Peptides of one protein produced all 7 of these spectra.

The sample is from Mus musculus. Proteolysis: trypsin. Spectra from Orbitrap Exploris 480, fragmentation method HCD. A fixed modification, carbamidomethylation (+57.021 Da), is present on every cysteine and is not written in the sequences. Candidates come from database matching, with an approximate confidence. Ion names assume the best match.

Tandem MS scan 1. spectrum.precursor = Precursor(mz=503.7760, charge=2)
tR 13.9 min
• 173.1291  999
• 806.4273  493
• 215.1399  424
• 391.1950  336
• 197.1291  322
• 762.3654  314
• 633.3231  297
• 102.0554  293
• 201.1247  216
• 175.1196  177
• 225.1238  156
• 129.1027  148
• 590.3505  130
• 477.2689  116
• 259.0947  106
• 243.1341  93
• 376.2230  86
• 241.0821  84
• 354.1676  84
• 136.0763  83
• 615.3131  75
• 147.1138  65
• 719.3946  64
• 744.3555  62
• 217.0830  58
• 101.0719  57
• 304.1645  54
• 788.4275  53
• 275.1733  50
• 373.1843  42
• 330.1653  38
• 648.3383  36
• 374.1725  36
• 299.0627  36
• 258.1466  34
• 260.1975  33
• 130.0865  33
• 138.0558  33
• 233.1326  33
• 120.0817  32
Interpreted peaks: {"147.11": "y1 +K", "275.17": "y2 +Q", "376.22": "y3 +T", "477.27": "y4 +T", "590.35": "y5 +L", "719.39": "y6 +E", "806.43": "y7 +S", "201.12": "b2 +SL", "129.10": "y1-H2O", "130.09": "y1-NH3", "258.15": "y2-NH3", "788.43": "y7-H2O", "173.13": "a2", "330.17": "int(LSE)", "101.07": "Q immonium", "102.06": "E immonium"}
Candidate: SLSELTTQK 99%

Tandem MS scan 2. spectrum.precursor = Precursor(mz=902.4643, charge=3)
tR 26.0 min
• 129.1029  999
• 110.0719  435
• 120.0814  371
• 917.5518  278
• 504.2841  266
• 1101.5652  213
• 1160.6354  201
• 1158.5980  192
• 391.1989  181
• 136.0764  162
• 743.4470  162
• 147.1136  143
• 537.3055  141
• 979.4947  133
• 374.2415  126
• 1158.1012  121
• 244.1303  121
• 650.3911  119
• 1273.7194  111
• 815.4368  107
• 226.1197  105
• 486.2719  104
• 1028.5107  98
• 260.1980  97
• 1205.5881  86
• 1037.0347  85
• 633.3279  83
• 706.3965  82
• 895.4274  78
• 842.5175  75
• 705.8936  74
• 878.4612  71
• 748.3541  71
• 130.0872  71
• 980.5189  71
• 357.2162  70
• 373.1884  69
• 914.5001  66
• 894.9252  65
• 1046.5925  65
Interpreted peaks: {"147.11": "y1 +K", "260.20": "y2 +L", "374.24": "y3 +N", "537.31": "y4 +Y", "650.39": "y5 +L", "917.55": "y8 +PAV", "1046.59": "y9 +E", "1160.64": "y10 +N", "1273.72": "y11 +L", "705.89": "y12²⁺ +H", "1037.03": "y18²⁺", "1101.57": "y19²⁺ +E", "1158.10": "y20²⁺ +I", "391.20": "b3 +FDK", "504.28": "b4 +I", "633.33": "b5 +E", "748.35": "b6 +D", "894.93": "b15²⁺", "1028.51": "b18²⁺ +PAV", "129.10": "y1-H2O", "130.09": "y1-NH3", "357.22": "y3-NH3", "373.19": "b3-H2O", "486.27": "b4-H2O", "244.13": "b4-NH3²⁺", "110.07": "H immonium", "120.08": "F immonium", "136.08": "Y immonium", "706.40": "y12²⁺ iso1", "895.43": "b15²⁺ iso1", "1158.60": "y20²⁺ iso1"}
Candidate: FDKIEDMAMLTHLNEPAVLYNLK 99%

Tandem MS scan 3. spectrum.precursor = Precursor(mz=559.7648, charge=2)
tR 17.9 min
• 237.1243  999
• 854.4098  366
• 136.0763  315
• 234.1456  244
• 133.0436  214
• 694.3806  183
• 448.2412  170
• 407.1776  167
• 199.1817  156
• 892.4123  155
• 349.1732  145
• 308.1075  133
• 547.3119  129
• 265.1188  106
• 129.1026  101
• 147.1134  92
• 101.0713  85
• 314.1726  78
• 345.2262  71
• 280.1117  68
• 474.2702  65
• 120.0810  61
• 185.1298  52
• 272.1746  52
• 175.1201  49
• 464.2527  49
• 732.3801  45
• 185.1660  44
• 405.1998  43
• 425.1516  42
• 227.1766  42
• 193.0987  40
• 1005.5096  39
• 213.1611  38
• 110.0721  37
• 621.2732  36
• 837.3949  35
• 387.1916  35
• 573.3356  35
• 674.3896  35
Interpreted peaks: {"147.11": "y1 +K", "234.15": "y2 +S", "349.17": "y3 +D", "448.24": "y4 +V", "547.31": "y5 +V", "694.38": "y6 +F", "854.41": "y7 +C", "265.12": "b2 +TY", "425.15": "b3 +C", "129.10": "y1-H2O", "237.12": "a2", "280.11": "int(CF-CO)", "308.11": "int(CF)", "314.17": "int(VVD)", "407.18": "int(CFV)", "120.08": "F immonium", "133.04": "C(cam) immonium", "136.08": "Y immonium"}
Candidate: TYCFVVDSK 99%

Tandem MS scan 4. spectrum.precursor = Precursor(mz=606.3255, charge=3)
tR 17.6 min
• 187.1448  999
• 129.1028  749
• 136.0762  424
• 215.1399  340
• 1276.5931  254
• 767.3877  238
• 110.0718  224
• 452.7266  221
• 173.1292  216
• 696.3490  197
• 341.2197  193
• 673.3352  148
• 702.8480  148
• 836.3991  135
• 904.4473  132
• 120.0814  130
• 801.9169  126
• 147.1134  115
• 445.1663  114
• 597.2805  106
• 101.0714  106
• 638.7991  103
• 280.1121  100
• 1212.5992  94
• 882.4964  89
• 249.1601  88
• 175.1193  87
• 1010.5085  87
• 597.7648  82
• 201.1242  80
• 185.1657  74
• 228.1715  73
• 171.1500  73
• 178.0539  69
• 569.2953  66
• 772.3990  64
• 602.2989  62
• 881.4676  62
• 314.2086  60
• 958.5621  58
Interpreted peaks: {"147.11": "y1 +K", "341.22": "y3 +PP", "602.30": "y5 +M[+15.9949]N", "673.34": "y6 +A", "836.40": "y7 +Y", "1276.59": "y11", "638.80": "y11²⁺", "702.85": "y12²⁺ +K", "801.92": "y14²⁺ +VV", "215.14": "b2 +TL", "314.21": "b3 +V", "882.50": "b8", "129.10": "y1-H2O", "772.40": "y7-CH4SO", "1212.60": "y11-CH4SO", "187.14": "a2", "228.17": "int(VK)", "136.08": "Y immonium"}
Candidate: TLVVKPEDVYAM[+15.9949]NPPK 99%

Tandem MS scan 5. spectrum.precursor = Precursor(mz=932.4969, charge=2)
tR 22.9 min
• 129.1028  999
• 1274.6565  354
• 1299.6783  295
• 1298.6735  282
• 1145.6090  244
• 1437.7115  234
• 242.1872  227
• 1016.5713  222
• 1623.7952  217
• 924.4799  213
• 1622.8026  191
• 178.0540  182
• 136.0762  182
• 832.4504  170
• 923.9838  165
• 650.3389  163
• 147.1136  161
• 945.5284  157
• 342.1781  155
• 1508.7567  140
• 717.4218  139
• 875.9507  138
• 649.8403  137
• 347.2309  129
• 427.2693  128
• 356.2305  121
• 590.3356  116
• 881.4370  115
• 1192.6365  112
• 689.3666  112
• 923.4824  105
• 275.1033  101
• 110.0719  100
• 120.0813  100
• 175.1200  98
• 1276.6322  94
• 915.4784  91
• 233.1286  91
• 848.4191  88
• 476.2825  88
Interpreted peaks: {"147.11": "y1 +K", "347.23": "y3 +TV", "717.42": "y6 +QLE", "832.45": "y7 +D", "945.53": "y8 +L", "1016.57": "y9 +A", "1145.61": "y10 +E", "1274.66": "y11 +E", "1437.71": "y12 +Y", "1508.76": "y13 +A", "1622.80": "y14 +N", "875.95": "y15²⁺ +K", "242.19": "b2 +LK", "356.23": "b3 +N", "427.27": "b4 +A", "590.34": "b5 +Y", "848.42": "b7 +EE", "129.10": "y1-H2O", "923.48": "precursor-H2O²⁺", "923.98": "precursor-NH3²⁺", "136.08": "Y immonium", "924.48": "precursor-NH3²⁺ iso1", "1623.80": "y14 iso1"}
Candidate: LKNAYEEALDQLETVK 99%

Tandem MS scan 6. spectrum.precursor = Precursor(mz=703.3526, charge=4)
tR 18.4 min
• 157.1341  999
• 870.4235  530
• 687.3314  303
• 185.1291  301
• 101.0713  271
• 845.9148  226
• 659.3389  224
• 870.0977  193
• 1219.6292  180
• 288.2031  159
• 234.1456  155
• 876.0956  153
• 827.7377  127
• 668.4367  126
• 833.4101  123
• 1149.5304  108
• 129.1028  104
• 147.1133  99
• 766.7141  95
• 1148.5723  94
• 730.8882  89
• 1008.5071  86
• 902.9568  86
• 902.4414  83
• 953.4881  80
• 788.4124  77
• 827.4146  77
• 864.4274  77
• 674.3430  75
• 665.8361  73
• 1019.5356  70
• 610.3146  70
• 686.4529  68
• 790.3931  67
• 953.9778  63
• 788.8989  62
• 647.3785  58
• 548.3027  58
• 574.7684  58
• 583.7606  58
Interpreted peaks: {"147.11": "y1 +K", "234.15": "y2 +S", "548.30": "y5 +NSL", "647.38": "y6 +V", "1019.54": "y9 +EDK", "1148.57": "y10 +E", "1219.63": "y11 +A", "610.31": "y11²⁺", "674.34": "y12²⁺ +Q", "730.89": "y13²⁺ +L", "845.91": "y15²⁺ +DD", "766.71": "y20³⁺", "790.39": "y21³⁺ +A", "833.41": "y22³⁺ +E", "876.10": "y23³⁺ +Q", "185.13": "b2 +AL", "129.10": "y1-H2O", "665.84": "y12-NH3²⁺", "1008.51": "y18-NH3²⁺", "157.13": "a2", "101.07": "Q immonium"}
Candidate: ALQEAHQQTLDDLQAEEDKVNSLSK 99%

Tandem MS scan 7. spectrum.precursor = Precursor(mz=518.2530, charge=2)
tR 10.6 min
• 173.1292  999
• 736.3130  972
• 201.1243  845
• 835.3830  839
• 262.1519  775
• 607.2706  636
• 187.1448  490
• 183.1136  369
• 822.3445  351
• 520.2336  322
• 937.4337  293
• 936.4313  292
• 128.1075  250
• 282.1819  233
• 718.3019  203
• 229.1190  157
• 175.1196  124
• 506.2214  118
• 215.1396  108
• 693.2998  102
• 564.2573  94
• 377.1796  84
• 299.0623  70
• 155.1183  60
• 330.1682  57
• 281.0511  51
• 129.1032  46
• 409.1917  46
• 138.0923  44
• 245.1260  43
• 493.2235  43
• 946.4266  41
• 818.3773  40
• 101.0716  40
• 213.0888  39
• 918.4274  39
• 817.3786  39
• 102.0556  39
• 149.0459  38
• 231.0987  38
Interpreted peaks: {"175.12": "y1 +R", "262.15": "y2 +S", "377.18": "y3 +D", "506.22": "y4 +E", "607.27": "y5 +T", "736.31": "y6 +E", "835.38": "y7 +V", "936.43": "y8 +T", "201.12": "b2 +VT", "245.13": "y2-NH3", "718.30": "y6-H2O", "817.38": "y7-H2O", "409.19": "y7-H2O²⁺", "918.43": "y8-H2O", "183.11": "b2-H2O", "282.18": "b3-H2O", "173.13": "a2", "213.09": "int(ET-H2O)", "229.12": "int(VE)", "231.10": "int(ET)", "330.17": "int(TVE)", "102.06": "E immonium", "818.38": "y7-H2O iso1", "937.43": "y8 iso1"}
Candidate: VTVETEDSR 99%
Probably co-isolated: TIEEAACSR [z=2] - b2 215.14, y4 493.22, y5 564.26, y6 693.30, y7 822.34

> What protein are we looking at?
Myosin-3 (Myh3, P13541).